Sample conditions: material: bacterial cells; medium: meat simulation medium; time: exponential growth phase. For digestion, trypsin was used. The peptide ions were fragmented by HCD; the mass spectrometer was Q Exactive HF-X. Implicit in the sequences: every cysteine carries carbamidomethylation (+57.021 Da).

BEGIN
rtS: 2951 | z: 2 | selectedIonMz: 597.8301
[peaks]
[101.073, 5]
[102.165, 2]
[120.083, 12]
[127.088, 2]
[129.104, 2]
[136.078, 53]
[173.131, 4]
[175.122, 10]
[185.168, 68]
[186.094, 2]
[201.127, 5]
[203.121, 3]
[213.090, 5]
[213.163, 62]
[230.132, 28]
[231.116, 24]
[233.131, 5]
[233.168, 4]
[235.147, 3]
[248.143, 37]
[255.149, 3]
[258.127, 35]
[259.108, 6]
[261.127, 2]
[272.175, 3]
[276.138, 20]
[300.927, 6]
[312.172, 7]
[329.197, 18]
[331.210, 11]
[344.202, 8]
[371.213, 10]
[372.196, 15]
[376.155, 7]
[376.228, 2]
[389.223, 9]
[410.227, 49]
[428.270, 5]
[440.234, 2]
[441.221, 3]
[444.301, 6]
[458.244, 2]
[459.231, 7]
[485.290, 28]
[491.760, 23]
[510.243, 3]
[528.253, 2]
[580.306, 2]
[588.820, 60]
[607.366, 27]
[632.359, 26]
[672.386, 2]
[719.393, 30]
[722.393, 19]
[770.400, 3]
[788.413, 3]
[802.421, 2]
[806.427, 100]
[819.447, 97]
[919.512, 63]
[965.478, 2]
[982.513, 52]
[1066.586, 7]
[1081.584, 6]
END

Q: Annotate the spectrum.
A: 175.122 -> y1, 272.175 -> y2, 329.197 -> y3, 428.270 -> y4, 485.290 -> y5, 632.359 -> y6, 719.393 -> y7, 806.427 -> y8, 919.512 -> y9, 1066.586 -> y10, 276.138 -> b2, 389.223 -> b3, 255.149 -> y2-NH3, 312.172 -> y3-NH3, 788.413 -> y8-H2O, 258.127 -> b2-H2O, 259.108 -> b2-NH3, 371.213 -> b3-H2O, 372.196 -> b3-NH3, 458.244 -> b4-H2O, 459.231 -> b4-NH3, 101.073 -> a1, 248.143 -> a2, 588.820 -> precursor-H2O^2, 173.131 -> internal IS-CO, 201.127 -> internal IS, 120.083 -> imm. F

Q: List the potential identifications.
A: {"QFISSFGVGPR": "90%"}

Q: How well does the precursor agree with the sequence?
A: m/z calculated: 597.8169. Resulting error: +22.0 ppm.

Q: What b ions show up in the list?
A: b2 and b3.

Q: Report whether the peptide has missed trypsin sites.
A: None present.

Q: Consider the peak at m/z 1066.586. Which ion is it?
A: m/z 1066.586 = y10; the last 10 residues (FISSFGVGPR), charge 1+.